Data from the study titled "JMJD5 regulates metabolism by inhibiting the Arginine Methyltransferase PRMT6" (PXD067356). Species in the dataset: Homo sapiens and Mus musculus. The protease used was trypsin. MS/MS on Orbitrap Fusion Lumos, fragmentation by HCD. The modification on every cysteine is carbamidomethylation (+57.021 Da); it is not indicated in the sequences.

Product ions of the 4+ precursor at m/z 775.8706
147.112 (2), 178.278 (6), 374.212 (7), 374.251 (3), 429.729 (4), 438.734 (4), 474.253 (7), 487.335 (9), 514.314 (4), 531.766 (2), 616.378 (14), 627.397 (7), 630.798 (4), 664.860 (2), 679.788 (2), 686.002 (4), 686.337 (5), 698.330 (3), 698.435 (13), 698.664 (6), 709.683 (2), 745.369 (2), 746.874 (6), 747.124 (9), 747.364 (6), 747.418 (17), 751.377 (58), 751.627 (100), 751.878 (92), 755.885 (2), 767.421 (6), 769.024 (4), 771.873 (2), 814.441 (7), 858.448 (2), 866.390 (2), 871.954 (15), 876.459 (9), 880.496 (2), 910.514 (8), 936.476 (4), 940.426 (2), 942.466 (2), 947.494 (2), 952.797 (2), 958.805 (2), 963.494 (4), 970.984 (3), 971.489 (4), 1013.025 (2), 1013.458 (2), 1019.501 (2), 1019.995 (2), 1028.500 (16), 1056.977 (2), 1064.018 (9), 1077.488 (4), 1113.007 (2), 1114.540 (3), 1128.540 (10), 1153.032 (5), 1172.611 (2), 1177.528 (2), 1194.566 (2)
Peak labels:
147.11  y1
374.21  y6 2+
374.25  y3
429.73  y7-H2O 2+
438.73  y7 2+
474.25  y8 2+
487.34  y4
514.31  b4
531.77  y9 2+
616.38  y5
627.40  b5
630.80  y11-H3PO4 2+
664.86  b11 2+
679.79  y11 2+
698.44  b6
747.42  y6
751.38  p-H3PO4 4+
751.63  p-H3PO4 4+ iso1
751.88  p-H3PO4 4+ iso2
814.44  b13 2+
858.45  y7-H2O
871.95  b14 2+
876.46  y7
910.51  b8
936.48  b15 2+
947.49  y8
970.98  b16-H3PO4 2+
971.49  b16-H3PO4 2+ iso1
1028.50  b17-H3PO4 2+
1064.02  b18-H3PO4 2+
1077.49  b17 2+
1113.01  b18 2+
1128.54  b19-H3PO4 2+
1153.03  y19-H3PO4 2+
1172.61  b10
1177.53  b19 2+
Candidate: RPLFLAPDFDRWLDES[+79.9663]DAEMELRAK
Chance of being right: 98%
Modifications: phosphorylation on S16; Molecular formula: C135H207N36O44PS; Explained intensity: 83%; Measured neutral mass: 3099.453 Da